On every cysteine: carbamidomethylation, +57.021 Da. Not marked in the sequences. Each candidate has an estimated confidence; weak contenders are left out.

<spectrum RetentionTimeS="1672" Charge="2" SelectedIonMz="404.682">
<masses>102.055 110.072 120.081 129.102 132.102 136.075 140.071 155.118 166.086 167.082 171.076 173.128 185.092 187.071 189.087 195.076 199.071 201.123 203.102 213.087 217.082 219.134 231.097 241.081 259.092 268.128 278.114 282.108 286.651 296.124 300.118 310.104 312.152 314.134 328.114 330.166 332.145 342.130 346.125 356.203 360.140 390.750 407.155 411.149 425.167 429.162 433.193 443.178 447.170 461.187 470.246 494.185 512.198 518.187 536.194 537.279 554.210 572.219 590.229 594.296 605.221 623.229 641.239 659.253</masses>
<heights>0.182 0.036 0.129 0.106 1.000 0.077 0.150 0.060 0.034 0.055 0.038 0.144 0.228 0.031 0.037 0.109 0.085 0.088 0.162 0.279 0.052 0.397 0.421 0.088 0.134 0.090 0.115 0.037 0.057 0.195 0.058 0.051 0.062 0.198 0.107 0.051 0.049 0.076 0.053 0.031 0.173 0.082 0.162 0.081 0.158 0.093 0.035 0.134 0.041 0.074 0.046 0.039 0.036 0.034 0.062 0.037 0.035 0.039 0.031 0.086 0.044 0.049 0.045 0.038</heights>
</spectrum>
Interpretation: ETTEESL
Conf.: 0.70
Competing matches: TETEESL (0.25)
Measured neutral mass: 807.349 Da
Peak annotations, taking the likeliest candidate:
| m/z | ion |
|---|---|
| 102.055 | a1+ |
| 132.102 | y1+ |
| 189.087 | int. ES-CO |
| 199.071 | int. ES-H2O |
| 201.123 | y2-H2O+ |
| 203.102 | a2+ |
| 213.087 | b2-H2O+ |
| 217.082 | int. ES |
| 219.134 | y2+ |
| 231.097 | b2+ |
| 241.081 | int. EE-H2O |
| 259.092 | int. EE |
| 314.134 | b3-H2O+ |
| 328.114 | int. EES-H2O |
| 330.166 | y3-H2O+ |
| 332.145 | b3+ |
| 342.130 | int. TEE-H2O |
| 346.125 | int. EES |
| 360.140 | int. TEE |
| 433.193 | a4+ |
| 443.178 | b4-H2O+ |
| 447.170 | int. TEES |
| 461.187 | b4+ |
| 572.219 | b5-H2O+ |
| 590.229 | b5+ |
| 659.253 | b6-H2O+ |

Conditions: Species sampled: Homo sapiens. Experimental condition: material: prefrontal cortex, sarkosyl-insoluble filament extract; clinical group: FTLD-TDP type C; extract: sarkosyl-insoluble, chymotrypsin digest; fraction: 5. The protease here was chymotrypsin. Precursors were fragmented using HCD; instrument: Q Exactive Plus.